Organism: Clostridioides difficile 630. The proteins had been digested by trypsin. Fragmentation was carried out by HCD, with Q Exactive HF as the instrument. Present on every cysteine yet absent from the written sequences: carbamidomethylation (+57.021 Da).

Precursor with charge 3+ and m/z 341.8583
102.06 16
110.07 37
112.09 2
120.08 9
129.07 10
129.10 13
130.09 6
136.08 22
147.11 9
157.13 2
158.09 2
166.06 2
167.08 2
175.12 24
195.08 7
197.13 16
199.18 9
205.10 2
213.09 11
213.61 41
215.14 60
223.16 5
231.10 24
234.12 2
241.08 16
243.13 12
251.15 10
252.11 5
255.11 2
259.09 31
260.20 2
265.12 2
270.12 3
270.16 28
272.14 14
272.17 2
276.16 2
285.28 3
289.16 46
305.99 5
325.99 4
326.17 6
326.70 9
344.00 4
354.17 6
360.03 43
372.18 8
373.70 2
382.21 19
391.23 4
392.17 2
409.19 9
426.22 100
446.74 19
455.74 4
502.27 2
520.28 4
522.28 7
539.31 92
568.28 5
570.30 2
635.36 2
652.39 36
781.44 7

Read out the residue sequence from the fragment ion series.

The precursor m/z of 341.8583 at charge 3+ translates to a neutral mass of 1022.553 Da.

y ions: C-terminus first, starting mass water plus a proton (19.018):
y1 175.12: +156.10 = R
y2 289.16: +114.04 = N
y3 426.22: +137.06 = H
y4 539.31: +113.09 = L/I
y5 652.39: +113.08 = L/I
y6 781.44: +129.05 = E
Intact peptide (MH+) less the final y ion: 242.12 = a gap that could be E + L/I, or K + N, or N + Q

Here is the b series, read from the N-terminus and starting from a proton (1.007):
b2 243.13: +242.12 = a gap that could be E + L/I, or K + N
b3 372.18: +129.05 = E

What the steps support is (242.12 Da)ELLHNR; they leave the rest open. I and L are not distinguished.

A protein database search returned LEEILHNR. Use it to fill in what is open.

Gap 242.12 -> LE (242.127)
Peptide mass: 1022.551 Da (calculated).

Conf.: 0.99
Fragment ions: 175.12 is y1; 289.16 is y2; 426.22 is y3; 213.61 is y3^2; 539.31 is y4; 270.16 is y4^2; 652.39 is y5; 326.70 is y5^2; 781.44 is y6; 455.74 is y7^2; 243.13 is b2; 372.18 is b3; 158.09 is y1-17; 272.14 is y2-17; 409.19 is y3-17; 205.10 is y3-17^2; 522.28 is y4-17; 635.36 is y5-17; 382.21 is y6-18^2; 446.74 is y7-18^2; 354.17 is b3-18; 215.14 is a2; 223.16 is int LH-28; 231.10 is int EE-28; 241.08 is int EE-18; 251.15 is int LH; 252.11 is int HN; 259.09 is int EE; 102.06 is immonium E; 110.07 is immonium H; 112.09 is immonium R-17